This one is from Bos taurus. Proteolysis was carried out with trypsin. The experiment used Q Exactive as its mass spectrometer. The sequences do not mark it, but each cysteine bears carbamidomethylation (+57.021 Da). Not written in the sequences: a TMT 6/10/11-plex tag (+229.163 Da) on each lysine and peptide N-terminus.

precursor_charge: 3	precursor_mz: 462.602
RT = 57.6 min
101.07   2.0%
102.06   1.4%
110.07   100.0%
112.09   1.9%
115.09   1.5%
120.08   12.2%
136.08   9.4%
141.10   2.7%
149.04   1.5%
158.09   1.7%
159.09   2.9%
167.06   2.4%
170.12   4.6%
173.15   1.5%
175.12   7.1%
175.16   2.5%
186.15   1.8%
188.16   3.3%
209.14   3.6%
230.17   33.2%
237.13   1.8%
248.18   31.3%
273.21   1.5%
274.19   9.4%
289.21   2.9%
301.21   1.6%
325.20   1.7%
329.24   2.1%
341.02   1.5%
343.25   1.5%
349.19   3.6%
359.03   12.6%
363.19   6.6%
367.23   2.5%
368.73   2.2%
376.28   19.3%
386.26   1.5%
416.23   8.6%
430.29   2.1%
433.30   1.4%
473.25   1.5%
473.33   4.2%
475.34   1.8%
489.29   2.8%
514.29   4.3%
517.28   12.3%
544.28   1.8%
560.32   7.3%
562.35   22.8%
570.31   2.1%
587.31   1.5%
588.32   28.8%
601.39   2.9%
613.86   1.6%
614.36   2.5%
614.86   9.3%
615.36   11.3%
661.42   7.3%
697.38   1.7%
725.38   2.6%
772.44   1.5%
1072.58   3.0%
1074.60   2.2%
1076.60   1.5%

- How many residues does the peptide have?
  8 residues in total.

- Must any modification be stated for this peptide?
  No, there is none to report.

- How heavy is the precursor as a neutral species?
  1384.784 Da, calculated as (m/z − 1.00728) × 3.

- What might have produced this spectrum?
  1. ADTAHVWK | 99%

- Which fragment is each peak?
  m/z 110.07: imm H
m/z 230.17: intact tag
m/z 588.32: b4
m/z 562.35: y2
m/z 376.28: y1
m/z 517.28: b3
m/z 416.23: b2
m/z 560.32: a4
m/z 661.42: y3
m/z 363.19: b5++
m/z 209.14: int HV-CO
m/z 159.09: imm W
m/z 489.29: a3
m/z 725.38: b5
m/z 570.31: b4-H2O
m/z 237.13: int HV
m/z 697.38: a5
m/z 301.21: b1
m/z 273.21: a1

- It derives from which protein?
  Prenylcysteine oxidase 1 (PCYOX1, F1N2K1), residues 402 to 409.

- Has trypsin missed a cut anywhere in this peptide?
  None.

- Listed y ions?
  y1, y2 and y3.

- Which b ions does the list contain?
  b1, b2, b3, b4 and b5.